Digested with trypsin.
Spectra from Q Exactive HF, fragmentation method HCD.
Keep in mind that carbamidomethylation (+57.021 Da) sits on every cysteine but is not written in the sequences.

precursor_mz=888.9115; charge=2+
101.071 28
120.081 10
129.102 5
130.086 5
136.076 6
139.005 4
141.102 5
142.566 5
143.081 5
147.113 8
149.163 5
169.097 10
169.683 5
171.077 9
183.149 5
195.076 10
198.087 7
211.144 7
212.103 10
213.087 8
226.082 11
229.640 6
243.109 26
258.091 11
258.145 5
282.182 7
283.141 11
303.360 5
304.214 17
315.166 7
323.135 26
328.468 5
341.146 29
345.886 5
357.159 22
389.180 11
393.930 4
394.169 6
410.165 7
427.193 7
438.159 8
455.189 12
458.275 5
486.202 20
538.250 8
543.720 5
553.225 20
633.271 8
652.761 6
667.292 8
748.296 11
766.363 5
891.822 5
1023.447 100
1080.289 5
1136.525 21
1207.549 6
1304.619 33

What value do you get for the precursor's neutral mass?
By the relation M = (m/z − 1.00728) × 2, M is 1775.808 Da.

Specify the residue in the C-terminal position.
Residue: lysine (K).

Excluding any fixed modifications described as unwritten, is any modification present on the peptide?
No modifications to list.

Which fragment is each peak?
immonium Q (101.071); immonium F (120.081); y1-H2O (129.102); y1-NH3 (130.086); int PA-CO (141.102); y1 (147.113); int PA (169.097); int LP-CO (183.149); int LP (211.144); int NP (212.103); b2-H2O (213.087); int QN (243.109); int PC (258.091); y2-H2O (258.145); int PAL (282.182); int NPA (283.141); b3-H2O (341.146); int PCV (357.159); b4-H2O (455.189); int PCVE (486.202); y4 (538.250); b5-NH3 (553.225); int PCVEF (633.271); y5 (667.292); int PCVEFD (748.296); y6 (766.363); y8 (1023.447); y9 (1136.525); y10 (1207.549); y11 (1304.619)

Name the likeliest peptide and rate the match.
ETQNPALPCVEFDEK
Match confidence: near certain, 99%

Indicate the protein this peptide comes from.
Olfactomedin-like protein 3 (OLFML3, Q9NRN5), residues 98 to 112.